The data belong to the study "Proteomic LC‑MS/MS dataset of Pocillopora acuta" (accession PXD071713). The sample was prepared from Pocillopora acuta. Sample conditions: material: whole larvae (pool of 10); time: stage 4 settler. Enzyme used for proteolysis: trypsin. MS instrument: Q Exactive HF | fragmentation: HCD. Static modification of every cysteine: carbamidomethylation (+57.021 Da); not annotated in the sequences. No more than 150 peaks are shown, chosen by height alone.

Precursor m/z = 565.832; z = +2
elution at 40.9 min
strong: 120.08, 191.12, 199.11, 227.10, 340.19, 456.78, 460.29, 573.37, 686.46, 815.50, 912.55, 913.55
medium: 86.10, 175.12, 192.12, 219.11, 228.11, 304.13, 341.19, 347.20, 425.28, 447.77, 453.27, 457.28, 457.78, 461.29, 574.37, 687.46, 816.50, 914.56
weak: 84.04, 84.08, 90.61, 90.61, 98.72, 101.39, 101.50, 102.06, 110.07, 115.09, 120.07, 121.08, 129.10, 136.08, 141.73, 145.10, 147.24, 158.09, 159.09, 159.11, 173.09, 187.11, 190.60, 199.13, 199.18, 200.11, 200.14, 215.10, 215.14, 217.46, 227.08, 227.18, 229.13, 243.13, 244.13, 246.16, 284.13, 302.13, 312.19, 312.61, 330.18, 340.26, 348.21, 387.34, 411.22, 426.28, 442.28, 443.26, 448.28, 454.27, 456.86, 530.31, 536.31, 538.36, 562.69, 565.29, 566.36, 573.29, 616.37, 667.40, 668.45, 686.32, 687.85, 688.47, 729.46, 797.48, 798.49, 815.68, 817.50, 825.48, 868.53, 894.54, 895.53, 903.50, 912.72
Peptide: AFPELLLTAR
Assignment confidence: high, 99%
Modified residues: none | Intensity explained: 93% | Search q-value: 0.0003 | Order not shown by the fragments: A1-F2
Identified fragments: imm. E-18 (84.04), imm. L/I (86.10), imm. E (102.06), imm. F (120.08), imm. F isotope (121.08), TA-28 internal (145.10), y1-17 (158.09), TA internal (173.09), y1 (175.12), a2 (191.12), a2 isotope (192.12), PE-28 internal (199.11), LL-28 internal (199.18), PE-28 internal isotope (200.11), LT internal (215.14), b2 (219.11), PE internal (227.10), LL internal (227.18), PE internal isotope (228.11), y2-17 (229.13), EL internal (243.13), y2 (246.16), y3-17 (330.18), PEL internal (340.19), LLL internal (340.26), PEL internal isotope (341.19), y3 (347.20), y3 isotope (348.21), y4-18 (442.28), y4-17 (443.26), y8-18^2 (447.77), y8-18^2 isotope (448.28), PELL internal (453.27), PELL internal isotope (454.27), y8^2 (456.78), y8^2 isotope (457.28), y8^2 2nd isotope (457.78), y4 (460.29), y4 isotope (461.29), PELLL internal (566.36), y5 (573.37), y5 isotope (574.37), PELLLT internal (667.40), y6-18 (668.45), y6 (686.46), y6 isotope (687.46), y6 2nd isotope (688.47), y7-18 (797.48), y7-18 isotope (798.49), y7 (815.50), y7 isotope (816.50), y7 2nd isotope (817.50), y8-18 (894.54), y8 (912.55), y8 isotope (913.55), y8 2nd isotope (914.56)